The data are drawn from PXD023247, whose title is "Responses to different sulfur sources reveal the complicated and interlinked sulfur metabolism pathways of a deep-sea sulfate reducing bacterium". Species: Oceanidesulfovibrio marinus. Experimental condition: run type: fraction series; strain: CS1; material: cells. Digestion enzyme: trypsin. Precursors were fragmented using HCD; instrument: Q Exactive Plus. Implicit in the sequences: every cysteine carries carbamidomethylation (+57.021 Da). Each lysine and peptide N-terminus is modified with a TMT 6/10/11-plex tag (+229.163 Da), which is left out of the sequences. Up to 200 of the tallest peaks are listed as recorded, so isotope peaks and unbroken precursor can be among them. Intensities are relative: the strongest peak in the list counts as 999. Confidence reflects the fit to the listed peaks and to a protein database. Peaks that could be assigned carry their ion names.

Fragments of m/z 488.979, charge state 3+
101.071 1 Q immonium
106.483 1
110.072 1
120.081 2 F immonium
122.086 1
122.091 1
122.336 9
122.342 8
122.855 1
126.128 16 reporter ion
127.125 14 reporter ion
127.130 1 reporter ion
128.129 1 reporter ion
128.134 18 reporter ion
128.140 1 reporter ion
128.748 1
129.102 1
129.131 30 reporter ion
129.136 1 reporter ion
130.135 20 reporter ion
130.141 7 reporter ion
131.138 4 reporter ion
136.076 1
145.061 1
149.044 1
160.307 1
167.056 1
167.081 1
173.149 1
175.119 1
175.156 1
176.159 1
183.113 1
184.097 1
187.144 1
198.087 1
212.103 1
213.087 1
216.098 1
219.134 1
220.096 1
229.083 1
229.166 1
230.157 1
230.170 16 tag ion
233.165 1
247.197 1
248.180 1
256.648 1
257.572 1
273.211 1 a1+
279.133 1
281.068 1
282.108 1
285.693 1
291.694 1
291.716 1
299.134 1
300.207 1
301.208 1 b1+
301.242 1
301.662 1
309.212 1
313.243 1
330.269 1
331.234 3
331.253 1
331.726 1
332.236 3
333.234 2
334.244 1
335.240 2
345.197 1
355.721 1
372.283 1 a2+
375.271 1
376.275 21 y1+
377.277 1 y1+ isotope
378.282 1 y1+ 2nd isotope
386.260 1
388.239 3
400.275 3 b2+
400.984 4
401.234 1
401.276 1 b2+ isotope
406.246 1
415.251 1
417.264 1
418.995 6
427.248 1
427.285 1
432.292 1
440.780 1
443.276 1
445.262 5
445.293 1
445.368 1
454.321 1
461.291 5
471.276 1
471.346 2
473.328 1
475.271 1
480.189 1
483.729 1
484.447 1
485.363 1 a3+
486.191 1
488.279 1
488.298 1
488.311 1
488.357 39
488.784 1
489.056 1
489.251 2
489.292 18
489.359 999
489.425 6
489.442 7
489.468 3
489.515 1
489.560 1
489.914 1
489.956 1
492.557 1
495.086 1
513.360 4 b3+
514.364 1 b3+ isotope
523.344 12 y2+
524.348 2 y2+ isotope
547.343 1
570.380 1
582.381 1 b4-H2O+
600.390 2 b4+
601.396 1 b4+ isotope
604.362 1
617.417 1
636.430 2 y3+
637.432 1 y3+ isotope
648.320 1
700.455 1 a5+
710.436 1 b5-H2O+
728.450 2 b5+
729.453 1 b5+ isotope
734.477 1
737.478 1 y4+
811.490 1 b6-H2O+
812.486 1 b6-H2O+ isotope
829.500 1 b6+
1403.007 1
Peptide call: AVISQTLFK - very high, 99%
Modifications: only the fixed ones
Formula: C63[13C]8H119N13[15N]2O17
Explained intensity: 14%
Bonds covered: 8 of 8
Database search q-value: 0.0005
From protein: Type IV pili twitching motility protein PilT (DQK91_14975, A0A6P1ZDP4)
Position in protein: 263-271
Measured neutral mass: 1463.915 Da
Stretches of unproven order: none